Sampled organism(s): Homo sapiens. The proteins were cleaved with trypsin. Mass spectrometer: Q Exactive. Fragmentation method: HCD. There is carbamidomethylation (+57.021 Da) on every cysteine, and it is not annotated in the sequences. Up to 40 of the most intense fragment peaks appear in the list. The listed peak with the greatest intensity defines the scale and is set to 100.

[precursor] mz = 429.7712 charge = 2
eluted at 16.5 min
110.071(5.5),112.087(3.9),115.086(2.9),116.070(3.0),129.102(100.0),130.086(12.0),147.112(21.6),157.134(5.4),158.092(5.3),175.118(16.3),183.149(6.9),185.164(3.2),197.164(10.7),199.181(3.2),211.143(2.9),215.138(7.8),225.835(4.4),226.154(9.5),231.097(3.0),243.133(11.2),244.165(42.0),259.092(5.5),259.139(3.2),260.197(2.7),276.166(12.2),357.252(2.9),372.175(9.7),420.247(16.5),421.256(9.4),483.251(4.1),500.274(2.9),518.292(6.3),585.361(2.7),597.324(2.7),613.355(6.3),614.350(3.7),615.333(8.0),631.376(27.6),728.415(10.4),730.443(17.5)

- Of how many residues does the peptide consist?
  7 amino acid residues.

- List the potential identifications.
  KVLLETR
Match probability: 99%

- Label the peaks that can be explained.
  112.087 Imm-R-NH3 | 158.092 y1-NH3 | 175.118 y1 | 211.143 b2-NH3 | 259.139 y2-NH3 | 276.166 y2 | 421.256 parent-NH3 2+ | 518.292 y4 | 614.350 y5-NH3 | 631.376 y5 | 730.443 y6

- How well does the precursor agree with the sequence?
  With a calculated m/z of 429.7740, the error comes to -6.5 ppm.